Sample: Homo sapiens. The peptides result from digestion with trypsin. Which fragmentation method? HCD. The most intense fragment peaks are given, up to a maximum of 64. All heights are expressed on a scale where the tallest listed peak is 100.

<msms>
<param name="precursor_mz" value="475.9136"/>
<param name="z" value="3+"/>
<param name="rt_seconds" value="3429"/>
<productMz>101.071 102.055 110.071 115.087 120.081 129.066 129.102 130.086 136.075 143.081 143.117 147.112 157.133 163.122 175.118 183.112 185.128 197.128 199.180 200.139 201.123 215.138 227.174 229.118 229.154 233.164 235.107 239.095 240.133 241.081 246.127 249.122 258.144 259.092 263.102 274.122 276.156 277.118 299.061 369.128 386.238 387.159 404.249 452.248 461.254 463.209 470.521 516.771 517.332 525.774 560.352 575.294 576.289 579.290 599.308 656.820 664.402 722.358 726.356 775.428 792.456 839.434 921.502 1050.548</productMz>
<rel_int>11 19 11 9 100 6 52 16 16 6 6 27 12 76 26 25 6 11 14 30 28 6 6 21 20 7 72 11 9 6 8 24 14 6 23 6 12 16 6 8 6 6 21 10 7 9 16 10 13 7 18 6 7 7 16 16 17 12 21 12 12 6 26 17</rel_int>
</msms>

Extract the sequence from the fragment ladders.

The precursor m/z of 475.9136 at charge 3+ translates to a neutral mass of 1424.719 Da.

Start at 19.018 (water plus a proton) and follow the y series from the C-terminus:
y1 147.112: +128.094 = K
y2 276.156: +129.044 = E
y3 404.249: +128.093 = K
y4 517.332: +113.083 = L/I
y5 664.402: +147.070 = F
y6 792.456: +128.054 = Q
y7 921.502: +129.046 = E
y8 1050.548: +129.046 = E
Mass difference, last y ion to MH+: 375.18 = an unresolved gap

From these steps alone: <375.18>EEQFLKEK. Mass does not tell L from I, so L stands for either.

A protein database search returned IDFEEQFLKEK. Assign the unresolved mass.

IDF weighs 375.179, for the gap of 375.18.
Its calculated mass is 1424.719 Da, and the precursor gives 1424.719.

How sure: 0.99
Interpreted peaks: 101.071 (imm Q); 102.055 (imm E); 120.081 (imm F); 129.102 (y1-18); 130.086 (y1-17); 147.112 (y1); 201.123 (a2); 229.118 (b2); 258.144 (y2-18); 276.156 (y2); 386.238 (y3-18); 404.249 (y3); 452.248 (y7-18^2); 461.254 (y7^2); 516.771 (y8-18^2); 517.332 (y4); 525.774 (y8^2); 599.308 (y9^2); 656.820 (y10^2); 664.402 (y5); 775.428 (y6-17); 792.456 (y6); 921.502 (y7); 1050.548 (y8)